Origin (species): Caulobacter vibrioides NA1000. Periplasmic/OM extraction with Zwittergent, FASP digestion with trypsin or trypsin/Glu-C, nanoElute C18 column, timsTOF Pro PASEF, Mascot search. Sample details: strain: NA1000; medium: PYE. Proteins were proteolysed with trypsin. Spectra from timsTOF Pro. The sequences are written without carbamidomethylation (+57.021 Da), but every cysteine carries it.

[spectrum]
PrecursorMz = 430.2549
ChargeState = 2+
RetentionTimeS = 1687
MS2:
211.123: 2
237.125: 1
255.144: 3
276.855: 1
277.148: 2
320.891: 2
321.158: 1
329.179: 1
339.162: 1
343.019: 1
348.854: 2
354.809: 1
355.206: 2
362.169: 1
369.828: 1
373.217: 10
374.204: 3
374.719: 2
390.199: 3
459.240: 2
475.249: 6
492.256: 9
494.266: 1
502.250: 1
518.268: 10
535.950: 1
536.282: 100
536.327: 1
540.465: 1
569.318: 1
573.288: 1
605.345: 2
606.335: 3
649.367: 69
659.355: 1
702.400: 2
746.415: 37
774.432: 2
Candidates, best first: {"LPIYTPR": "very strong"}
Modified residues: none | Error: -1.3 ppm | Explained intensity: 80% | Cleavages seen: 4 of 6 | From protein: LasT-family rRNA methylase (CCNA_02605, A0A0H3CB27) | Protein positions: 95-101 | Species: Caulobacter vibrioides | Order taken from the database: T5-R7
Explained peaks:
y4: 536.282
y5: 649.367
y6: 746.415
y4-18: 518.268
y3: 373.217
y2-17: 255.144
y3-18: 355.206
YTP internal: 362.169